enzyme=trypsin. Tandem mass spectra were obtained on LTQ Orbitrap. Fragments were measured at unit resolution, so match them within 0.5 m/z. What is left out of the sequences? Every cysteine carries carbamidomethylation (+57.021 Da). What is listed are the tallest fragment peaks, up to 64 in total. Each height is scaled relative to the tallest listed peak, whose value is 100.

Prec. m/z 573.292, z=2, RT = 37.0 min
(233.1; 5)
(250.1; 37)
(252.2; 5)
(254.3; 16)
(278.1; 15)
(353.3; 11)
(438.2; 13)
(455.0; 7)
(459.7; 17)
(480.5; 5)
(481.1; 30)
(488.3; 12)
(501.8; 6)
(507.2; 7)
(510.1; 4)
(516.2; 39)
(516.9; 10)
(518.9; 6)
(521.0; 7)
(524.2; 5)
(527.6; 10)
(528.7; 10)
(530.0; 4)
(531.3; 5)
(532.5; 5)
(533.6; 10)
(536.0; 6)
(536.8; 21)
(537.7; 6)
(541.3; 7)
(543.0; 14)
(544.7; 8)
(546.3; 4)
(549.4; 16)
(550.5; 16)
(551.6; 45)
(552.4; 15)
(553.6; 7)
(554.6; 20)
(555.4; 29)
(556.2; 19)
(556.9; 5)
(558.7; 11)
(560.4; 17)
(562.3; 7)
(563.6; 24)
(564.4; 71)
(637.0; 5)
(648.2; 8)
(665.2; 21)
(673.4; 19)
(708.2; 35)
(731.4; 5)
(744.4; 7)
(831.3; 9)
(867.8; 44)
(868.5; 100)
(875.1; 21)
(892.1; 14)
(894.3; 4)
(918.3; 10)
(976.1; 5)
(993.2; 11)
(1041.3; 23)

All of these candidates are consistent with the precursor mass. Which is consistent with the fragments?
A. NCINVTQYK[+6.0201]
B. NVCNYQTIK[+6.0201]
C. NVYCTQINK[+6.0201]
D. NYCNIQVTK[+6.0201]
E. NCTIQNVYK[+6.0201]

It is D, NYCNIQVTK[+6.0201]. The number of matched b and y ions is 3 for A, 3 for B, 4 for C, 12 for D and 3 for E.

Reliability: near certain
Marked peaks: 254.3 -> y2, 353.3 -> y3, 481.1 -> y4, 708.2 -> y6, 868.5 -> y7, 516.2 -> y8^2, 278.1 -> b2, 438.2 -> b3, 665.2 -> b5, 993.2 -> b8, 648.2 -> b5-NH3, 250.1 -> a2, 524.2 -> a4, 564.4 -> precursor-H2O^2